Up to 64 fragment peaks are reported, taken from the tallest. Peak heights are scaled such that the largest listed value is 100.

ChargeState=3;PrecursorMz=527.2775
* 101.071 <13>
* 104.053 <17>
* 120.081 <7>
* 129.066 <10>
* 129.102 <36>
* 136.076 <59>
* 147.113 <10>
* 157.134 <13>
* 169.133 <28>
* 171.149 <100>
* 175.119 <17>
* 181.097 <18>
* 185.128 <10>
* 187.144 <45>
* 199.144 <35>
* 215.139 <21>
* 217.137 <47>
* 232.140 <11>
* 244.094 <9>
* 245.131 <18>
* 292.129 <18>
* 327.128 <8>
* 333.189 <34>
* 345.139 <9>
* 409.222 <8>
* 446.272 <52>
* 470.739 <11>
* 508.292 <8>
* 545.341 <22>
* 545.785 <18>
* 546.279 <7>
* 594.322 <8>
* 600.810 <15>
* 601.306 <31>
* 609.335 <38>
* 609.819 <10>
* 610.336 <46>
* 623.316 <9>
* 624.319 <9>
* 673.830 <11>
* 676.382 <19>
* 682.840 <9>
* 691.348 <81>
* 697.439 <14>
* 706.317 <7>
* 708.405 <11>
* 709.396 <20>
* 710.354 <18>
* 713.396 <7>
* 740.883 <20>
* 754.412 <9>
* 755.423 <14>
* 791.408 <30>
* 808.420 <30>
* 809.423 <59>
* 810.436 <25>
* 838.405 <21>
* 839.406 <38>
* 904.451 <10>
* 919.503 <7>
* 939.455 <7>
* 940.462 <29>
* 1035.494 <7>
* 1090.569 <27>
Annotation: 175.119 (y1 +R) | 232.140 (y2 +G) | 333.189 (y3 +T) | 446.272 (y4 +I) | 545.341 (y5 +V) | 676.382 (y6 +M) | 791.408 (y7 +D) | 919.503 (y8 +K) | 1090.569 (y10 +GN) | 545.785 (y10++) | 609.819 (y11++ +Q) | 691.348 (y12++ +Y) | 740.883 (y13++ +V) | 199.144 (b2 +VV) | 904.451 (b8) | 1035.494 (b9 +M) | 600.810 (y11-H2O++) | 601.306 (y11-NH3++) | 682.840 (y12-NH3++) | 171.149 (a2) | 187.144 (int. IT-CO) | 215.139 (int. IT) | 292.129 (int. YQ) | 101.071 (imm(Q)) | 104.053 (imm(M)) | 136.076 (imm(Y))
Rank 1: VVYQGNKDMVITGR
Certainty: probable, 90%
Modified residues: none
Error: -5.1 ppm
Share of listed intensity explained: 51%
Bonds covered: 12 of 13
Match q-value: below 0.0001
Neutral mass: 1578.811 Da
Stretches of unproven order: G5-N6
Probably mixed in: AGDTVTVAYR (2+, m/z 526.77): 129.066 (b2) | 244.094 (b3) | 345.139 (b4) | 409.222 (y3) | 508.292 (y4) | 609.335 (y5) | 708.405 (y6)

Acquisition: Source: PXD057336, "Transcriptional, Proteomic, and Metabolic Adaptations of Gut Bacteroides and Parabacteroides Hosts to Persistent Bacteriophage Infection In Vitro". The proteins had been digested by trypsin. Mass spectrometer Orbitrap Exploris 480, fragmentation HCD.